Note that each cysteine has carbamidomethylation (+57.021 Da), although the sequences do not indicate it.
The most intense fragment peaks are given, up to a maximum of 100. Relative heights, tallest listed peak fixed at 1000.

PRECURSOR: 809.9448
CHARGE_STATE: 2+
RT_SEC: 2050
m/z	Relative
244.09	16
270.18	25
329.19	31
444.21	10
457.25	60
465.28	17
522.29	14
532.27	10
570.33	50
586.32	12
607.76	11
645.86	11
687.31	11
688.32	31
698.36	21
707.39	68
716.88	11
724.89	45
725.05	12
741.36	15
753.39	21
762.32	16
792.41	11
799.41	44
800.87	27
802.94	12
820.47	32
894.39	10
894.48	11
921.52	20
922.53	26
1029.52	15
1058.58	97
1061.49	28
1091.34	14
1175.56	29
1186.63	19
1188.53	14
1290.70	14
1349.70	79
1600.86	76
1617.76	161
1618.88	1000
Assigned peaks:
- y3 +PGR, 329.19
- y4 +Q, 457.25
- y5 +L, 570.33
- y6 +H, 707.39
- y7 +L, 820.47
- y8 +T, 921.52
- y9 +H, 1058.58
- y10 +Q, 1186.63
- y11 +Y, 1349.70
- y12++ +V, 724.89
- y13++ +G, 753.39
- b3 +LGV, 270.18
- b6 +YQH, 698.36
- b7 +T, 799.41
- b11, 1290.70
- b8-H2O, 894.48
- precursor, 1618.88
- TLHL internal, 465.28
Peptide: LGVYQHTLHLQPGR
Estimated probability: 99%
PTMs: none | Calculated monoisotopic mass: 1617.8740 Da | Mass error: +0.7 ppm | Bonds covered: 11 of 13 | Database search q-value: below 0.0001 | Measured neutral mass: 1617.875 Da

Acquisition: Cleavage enzyme: trypsin. Spectra from timsTOF Pro.